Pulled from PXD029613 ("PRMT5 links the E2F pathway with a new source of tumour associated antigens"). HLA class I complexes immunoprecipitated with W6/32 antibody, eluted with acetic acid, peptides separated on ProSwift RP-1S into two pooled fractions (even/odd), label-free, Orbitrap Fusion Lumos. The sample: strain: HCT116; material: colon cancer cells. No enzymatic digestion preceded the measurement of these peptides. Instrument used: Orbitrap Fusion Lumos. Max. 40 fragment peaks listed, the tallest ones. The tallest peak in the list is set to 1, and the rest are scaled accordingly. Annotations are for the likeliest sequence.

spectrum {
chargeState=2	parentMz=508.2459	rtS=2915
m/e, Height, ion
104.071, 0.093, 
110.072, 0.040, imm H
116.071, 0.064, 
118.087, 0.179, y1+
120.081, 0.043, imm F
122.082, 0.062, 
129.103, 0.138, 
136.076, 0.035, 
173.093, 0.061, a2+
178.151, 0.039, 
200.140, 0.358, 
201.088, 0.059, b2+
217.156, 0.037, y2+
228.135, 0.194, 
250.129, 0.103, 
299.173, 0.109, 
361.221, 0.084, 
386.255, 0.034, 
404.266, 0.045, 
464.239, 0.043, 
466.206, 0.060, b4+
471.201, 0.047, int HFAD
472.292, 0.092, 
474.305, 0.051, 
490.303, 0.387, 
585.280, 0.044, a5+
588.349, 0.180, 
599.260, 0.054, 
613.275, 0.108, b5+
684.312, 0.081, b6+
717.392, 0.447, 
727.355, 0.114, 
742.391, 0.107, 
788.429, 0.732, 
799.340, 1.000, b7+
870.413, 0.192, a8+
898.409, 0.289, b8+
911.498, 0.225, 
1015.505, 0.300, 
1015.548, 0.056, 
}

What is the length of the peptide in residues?
Its length is 9 residues.

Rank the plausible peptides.
AEQHFADVV, probability 99%

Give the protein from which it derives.
Kelch-like protein 2 (KLHL2, O95198), residues 181 to 189.